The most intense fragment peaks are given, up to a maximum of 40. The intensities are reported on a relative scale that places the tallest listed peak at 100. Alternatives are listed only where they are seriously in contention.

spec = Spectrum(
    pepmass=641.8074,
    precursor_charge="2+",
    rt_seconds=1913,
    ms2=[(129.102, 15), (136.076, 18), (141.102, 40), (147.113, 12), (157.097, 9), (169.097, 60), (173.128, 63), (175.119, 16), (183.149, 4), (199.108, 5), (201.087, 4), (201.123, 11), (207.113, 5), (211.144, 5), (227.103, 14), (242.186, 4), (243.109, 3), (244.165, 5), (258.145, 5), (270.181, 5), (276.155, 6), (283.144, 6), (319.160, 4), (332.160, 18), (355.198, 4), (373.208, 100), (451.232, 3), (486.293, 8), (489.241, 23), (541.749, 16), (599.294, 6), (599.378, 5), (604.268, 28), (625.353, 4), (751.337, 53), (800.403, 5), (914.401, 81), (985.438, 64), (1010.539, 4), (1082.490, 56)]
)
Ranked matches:
1. TVPAYFN(deam)DAQR, probability 95%
Modified residues: deamidation on N7; Molecular formula: C57H83N15O19; Share of listed intensity explained: 69%; Bonds covered: 7 of 10; Species: Homo sapiens; Observed mass: 1281.600 Da; Residues the ladder does not order: T1-V2, D8-Q10
Marked peaks: y1 = 175.119, y4 = 489.241, y5 = 604.268, y6 = 751.337, y7 = 914.401, y8 = 985.438, y9 = 1082.490, y9 2+ = 541.749, b2 = 201.123, a2 = 173.128, a3 = 270.181, PA-CO internal = 141.102, PA internal = 169.097, PAY internal = 332.160, Y immonium = 136.076

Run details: organism=Homo sapiens. Sample details: clinical group: histologically normal; time: adult; material: monocytes; extract: basic reversed-phase peptide fractionation; method: basic reversed-phase fractionation, LTQ Orbitrap Elite; fraction: 19. Fragmentation technique: HCD.